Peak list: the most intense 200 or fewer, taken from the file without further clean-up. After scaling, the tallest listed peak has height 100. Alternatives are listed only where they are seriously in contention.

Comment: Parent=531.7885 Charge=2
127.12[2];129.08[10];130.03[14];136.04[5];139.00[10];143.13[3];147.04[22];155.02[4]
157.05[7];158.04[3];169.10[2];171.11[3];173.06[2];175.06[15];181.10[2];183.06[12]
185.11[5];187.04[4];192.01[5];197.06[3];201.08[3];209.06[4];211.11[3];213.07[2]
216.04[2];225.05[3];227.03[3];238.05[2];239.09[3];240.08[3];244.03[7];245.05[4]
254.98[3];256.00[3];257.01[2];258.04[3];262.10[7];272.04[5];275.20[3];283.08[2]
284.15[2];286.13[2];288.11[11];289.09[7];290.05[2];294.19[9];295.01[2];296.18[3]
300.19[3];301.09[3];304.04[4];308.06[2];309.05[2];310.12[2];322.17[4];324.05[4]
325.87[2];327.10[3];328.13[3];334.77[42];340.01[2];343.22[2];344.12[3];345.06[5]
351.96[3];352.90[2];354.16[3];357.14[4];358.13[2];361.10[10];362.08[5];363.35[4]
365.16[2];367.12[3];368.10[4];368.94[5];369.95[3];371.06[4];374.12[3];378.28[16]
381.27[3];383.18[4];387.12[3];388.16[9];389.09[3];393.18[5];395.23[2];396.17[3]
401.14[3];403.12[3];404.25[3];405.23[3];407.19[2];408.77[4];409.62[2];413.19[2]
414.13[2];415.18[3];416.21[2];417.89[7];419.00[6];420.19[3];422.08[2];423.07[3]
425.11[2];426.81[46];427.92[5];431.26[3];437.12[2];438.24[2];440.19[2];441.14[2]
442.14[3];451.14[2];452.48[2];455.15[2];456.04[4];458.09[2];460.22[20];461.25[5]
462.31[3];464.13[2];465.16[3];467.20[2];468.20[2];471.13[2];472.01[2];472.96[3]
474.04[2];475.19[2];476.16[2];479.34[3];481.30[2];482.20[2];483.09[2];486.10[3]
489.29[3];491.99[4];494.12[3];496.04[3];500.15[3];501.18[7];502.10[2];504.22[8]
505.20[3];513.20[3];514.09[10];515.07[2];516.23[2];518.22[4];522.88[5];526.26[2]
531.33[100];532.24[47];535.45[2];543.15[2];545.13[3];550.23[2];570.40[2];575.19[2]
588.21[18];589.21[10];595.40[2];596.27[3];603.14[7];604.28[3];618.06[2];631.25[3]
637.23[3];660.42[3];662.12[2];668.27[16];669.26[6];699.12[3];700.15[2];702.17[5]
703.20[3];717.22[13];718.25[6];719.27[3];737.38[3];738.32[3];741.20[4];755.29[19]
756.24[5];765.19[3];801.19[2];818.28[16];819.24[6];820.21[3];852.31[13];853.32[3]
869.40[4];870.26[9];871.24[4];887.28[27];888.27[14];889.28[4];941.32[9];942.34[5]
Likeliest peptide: (pyro)-QVPSHAVVSR
Match probability: 0.99
Precursor mass error: +0.6 ppm
From protein: Lactotransferrin (Ltf, P08071)
Location: 267-276
Observed mass: 1061.562 Da
What each peak is: 157.05 = y1-18, 175.06 = y1, 183.06 = a2, 244.03 = y2-18, 262.10 = y2, 308.06 = b3, 334.77 = y6(2+), 361.10 = y3, 367.12 = a4, 378.28 = y7(2+), 426.81 = y8(2+), 460.22 = y4, 461.25 = y4 13C, 513.20 = y5-18, 514.09 = b5-18, 522.88 = precursor-18(2+), 603.14 = b6, 604.28 = b6 13C, 668.27 = y6, 669.26 = y6 13C, 702.17 = b7, 755.29 = y7, 756.24 = y7 13C, 852.31 = y8, 853.32 = y8 13C, 870.26 = b9-18

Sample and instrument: The sample under study is from Mus musculus. The instrument in this experiment was Orbitrap Fusion Lumos. MS2 resolution: low (0.5 m/z tolerance).